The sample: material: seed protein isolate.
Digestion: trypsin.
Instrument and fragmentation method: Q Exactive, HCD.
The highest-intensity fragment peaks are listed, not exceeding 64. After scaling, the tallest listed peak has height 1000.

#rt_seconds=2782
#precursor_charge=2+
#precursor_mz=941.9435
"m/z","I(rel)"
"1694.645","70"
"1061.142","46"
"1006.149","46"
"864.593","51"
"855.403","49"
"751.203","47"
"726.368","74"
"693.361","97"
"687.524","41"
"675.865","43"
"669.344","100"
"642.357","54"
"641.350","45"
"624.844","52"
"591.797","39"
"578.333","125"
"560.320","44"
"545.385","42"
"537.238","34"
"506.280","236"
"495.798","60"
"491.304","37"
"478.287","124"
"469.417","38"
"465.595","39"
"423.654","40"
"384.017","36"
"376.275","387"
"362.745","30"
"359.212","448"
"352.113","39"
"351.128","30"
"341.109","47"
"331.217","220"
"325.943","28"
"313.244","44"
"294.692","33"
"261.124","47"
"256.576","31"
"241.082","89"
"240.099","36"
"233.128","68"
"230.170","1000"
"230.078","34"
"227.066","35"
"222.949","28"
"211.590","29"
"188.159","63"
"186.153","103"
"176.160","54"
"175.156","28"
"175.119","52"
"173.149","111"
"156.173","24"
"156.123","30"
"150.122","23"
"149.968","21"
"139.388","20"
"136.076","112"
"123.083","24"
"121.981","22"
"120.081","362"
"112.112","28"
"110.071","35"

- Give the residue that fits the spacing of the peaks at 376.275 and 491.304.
  Taking the difference yields 115.029, in agreement with aspartate (D), residue mass 115.027.

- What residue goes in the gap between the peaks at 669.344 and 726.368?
  Taking the difference yields 57.024, in agreement with glycine (G), residue mass 57.021.

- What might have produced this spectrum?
  (+229.16)-EFYGEGYDDSDK(+229.16) [99%]

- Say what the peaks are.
  120.081 -> imm(F), 136.076 -> imm(Y), 230.170 -> intact tag, 331.217 -> a(1), 359.212 -> b(1), 376.275 -> y(1), 478.287 -> a(2), 491.304 -> y(2), 506.280 -> b(2), 560.320 -> y(3)-H2O, 578.333 -> y(3), 641.350 -> a(3), 669.344 -> b(3), 693.361 -> y(4), 726.368 -> b(4), 855.403 -> b(5)